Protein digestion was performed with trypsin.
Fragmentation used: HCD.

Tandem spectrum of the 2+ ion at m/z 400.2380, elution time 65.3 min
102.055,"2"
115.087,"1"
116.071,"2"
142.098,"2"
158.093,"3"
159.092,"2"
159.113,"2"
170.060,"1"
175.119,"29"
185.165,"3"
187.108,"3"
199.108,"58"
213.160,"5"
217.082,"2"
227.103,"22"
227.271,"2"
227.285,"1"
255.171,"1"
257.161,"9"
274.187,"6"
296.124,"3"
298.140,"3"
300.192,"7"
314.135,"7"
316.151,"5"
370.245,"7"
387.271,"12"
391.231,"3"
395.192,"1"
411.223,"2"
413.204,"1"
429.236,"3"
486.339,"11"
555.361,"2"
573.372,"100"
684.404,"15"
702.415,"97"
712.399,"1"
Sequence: PESVLVR
Match confidence: very strong, 99%
Elemental formula: C35H62N10O11
Monoisotopic mass: 798.4600 Da
Measured neutral mass: 798.461 Da
Termini: one end was not made by the enzyme
Order taken from the database: none
Ion assignments: y1 at 175.119, y2 at 274.187, y3 at 387.271, y4 at 486.339, y5 at 573.372, y6 at 702.415, b2 at 227.103, b3 at 314.135, b4 at 413.204, y1-NH3 at 158.093, y2-NH3 at 257.161, y3-NH3 at 370.245, y5-H2O at 555.361, y6-H2O at 684.404, b3-H2O at 296.124, b4-H2O at 395.192, a2 at 199.108, prec-H2O++ at 391.231, internal SV-CO at 159.113, internal VL-CO at 185.165, internal SV at 187.108, internal VL at 213.160, internal ES at 217.082, internal ESV-H2O at 298.140, internal SVL at 300.192, internal ESV at 316.151, internal ESVL at 429.236, imm E at 102.055